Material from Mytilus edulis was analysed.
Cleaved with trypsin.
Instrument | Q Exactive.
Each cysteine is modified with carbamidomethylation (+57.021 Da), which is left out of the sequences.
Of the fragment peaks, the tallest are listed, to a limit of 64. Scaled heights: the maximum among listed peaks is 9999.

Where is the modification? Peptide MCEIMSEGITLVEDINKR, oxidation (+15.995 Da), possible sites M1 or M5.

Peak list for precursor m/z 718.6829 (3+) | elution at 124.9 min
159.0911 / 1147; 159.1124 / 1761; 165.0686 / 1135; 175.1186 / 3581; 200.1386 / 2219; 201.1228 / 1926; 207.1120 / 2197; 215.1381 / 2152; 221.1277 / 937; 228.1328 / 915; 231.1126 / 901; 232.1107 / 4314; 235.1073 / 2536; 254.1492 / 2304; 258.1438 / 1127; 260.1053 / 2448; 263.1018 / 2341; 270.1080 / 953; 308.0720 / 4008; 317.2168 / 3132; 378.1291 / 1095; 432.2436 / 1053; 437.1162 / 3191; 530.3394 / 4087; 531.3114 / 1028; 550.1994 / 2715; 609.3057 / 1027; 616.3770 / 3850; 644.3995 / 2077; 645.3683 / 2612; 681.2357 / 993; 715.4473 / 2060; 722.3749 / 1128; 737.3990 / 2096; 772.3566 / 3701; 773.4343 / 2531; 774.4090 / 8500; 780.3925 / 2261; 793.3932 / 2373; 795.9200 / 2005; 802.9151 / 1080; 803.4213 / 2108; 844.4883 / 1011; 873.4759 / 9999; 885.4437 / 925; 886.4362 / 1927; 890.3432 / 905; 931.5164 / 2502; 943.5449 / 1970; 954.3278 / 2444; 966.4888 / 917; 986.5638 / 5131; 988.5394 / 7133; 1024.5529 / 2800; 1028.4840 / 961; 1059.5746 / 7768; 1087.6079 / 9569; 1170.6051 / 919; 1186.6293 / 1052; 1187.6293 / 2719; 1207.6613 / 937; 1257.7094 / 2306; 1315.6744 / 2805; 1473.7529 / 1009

M1 is the modified position, so the peptide reads M(ox)CEIMSEGITLVEDINKR. The ion evidence from b2 at 308.0720, b3 at 437.1162 and b4 at 550.1994 matches a modified M1 and not a modification on M5.

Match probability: 0.90
Peak identities: 175.1186 y1, 308.0720 b2, 437.1162 b3, 530.3394 y4, 550.1994 b4, 645.3683 y5, 681.2357 b5, 737.3990 y13^2+, 774.4090 y6, 802.9151 y14^2+, 873.4759 y7, 954.3278 b8, 986.5638 y8, 1087.6079 y9, 1257.7094 y11